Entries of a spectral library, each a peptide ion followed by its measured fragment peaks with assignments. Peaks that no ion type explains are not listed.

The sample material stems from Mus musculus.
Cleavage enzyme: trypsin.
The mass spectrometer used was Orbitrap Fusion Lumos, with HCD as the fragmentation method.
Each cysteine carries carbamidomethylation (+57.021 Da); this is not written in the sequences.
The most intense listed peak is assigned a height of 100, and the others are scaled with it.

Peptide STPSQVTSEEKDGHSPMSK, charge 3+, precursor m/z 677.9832
129.102 13 y1-H2O+
161.092 28 a2+
189.087 33 b2+
234.142 7 y2+
295.141 15 internal PSQ-H2O
313.152 21 internal PSQ
462.238 16 y4+
549.268 16 y5+
615.288 100 y17+++
666.294 12 y12++
672.315 15 p-NH3+++
716.819 27 y13++
743.354 10 y7+
766.355 24 y14++
830.395 15 y15++
858.386 15 y8+
873.902 26 y16++
874.412 48 y16++ M+1
913.928 13 y17-NH3++
922.432 71 y17++
922.928 98 y17++ M+1
1432.659 13 y13+
Match confidence: confident, 99%

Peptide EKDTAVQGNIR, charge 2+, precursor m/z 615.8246
175.119 55 y1+
240.134 50 b2-H2O+
258.146 31 b2+
459.272 33 y4+
587.328 62 y5+
606.816 83 p-H2O++
686.405 55 y6+
757.441 42 y7+
858.482 37 y8+
973.498 100 y9+
Match confidence: confident, 99%

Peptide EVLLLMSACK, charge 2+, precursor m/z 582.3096
129.102 15 y1-H2O+
201.123 74 a2+
211.108 11 b2-H2O+
229.118 50 b2+
289.133 9 y2-H2O+
307.144 25 y2+
324.194 25 b3-H2O+
342.203 28 b3+
378.183 9 y3+
437.275 16 b4-H2O+
465.213 41 y4+
596.252 67 y5+
709.338 100 y6+
822.422 64 y7+
935.506 44 y8+
Match confidence: confident, 99%